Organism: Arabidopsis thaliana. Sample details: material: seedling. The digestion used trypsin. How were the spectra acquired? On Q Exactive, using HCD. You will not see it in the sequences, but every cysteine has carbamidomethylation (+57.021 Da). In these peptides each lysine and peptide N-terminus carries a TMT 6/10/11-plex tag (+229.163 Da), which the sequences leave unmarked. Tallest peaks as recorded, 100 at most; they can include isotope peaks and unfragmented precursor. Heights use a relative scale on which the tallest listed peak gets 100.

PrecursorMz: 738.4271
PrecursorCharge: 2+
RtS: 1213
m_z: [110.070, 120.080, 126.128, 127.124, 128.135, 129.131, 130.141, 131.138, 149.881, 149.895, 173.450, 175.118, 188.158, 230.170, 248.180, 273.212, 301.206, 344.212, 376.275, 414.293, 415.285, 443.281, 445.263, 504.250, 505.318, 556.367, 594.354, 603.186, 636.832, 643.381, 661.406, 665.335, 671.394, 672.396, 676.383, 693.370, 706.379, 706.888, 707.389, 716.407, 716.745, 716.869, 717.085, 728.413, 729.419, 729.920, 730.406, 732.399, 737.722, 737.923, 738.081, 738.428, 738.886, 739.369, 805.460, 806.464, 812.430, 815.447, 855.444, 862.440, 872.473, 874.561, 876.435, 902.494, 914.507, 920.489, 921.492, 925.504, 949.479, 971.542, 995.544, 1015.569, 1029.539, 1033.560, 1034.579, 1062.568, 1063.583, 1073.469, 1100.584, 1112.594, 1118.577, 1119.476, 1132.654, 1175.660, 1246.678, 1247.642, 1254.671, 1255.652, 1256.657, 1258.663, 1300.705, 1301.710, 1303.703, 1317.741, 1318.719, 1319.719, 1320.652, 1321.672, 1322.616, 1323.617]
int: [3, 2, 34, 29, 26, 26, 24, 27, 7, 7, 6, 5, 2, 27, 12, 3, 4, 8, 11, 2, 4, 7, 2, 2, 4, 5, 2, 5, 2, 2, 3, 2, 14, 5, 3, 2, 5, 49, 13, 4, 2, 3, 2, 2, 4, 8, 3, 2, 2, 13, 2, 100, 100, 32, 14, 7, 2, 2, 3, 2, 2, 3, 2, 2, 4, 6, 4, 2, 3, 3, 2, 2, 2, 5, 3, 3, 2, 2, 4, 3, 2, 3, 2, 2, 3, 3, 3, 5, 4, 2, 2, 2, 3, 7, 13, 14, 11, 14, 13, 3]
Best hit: NVIDGSGVEK 99%
Chemical formula: C58[13C]8H112N14[15N]2O21
Calculated mass: 1474.8397 Da
Mass error: -0.0 ppm
Explained intensity: 48%
Bond coverage: 9 of 9
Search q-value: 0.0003
Fragment assignments: y1 = 376.28, y2 = 505.32, y4 = 661.41, y6 = 805.46, y7 = 920.49, y8 = 1033.56, y9 = 1132.65, b1 = 344.21, b2 = 443.28, b3 = 556.37, b4 = 671.39, b5 = 728.41, b6 = 815.45, b7 = 872.47, b8 = 971.54, b9 = 1100.58, y7-H2O = 902.49, y8-H2O = 1015.57, b7-NH3 = 855.44, a2 = 415.29, precursor-H2O(2+) = 729.42, precursor-NH3(2+) = 729.92, precursor(2+) = 738.43, cleaved tag = 230.17, tag reporter = 126.13, tag reporter = 127.12, tag reporter = 128.14, tag reporter = 129.13, tag reporter = 130.14, tag reporter = 131.14, b4 13C = 672.40, y6 13C = 806.46, y7 13C = 921.49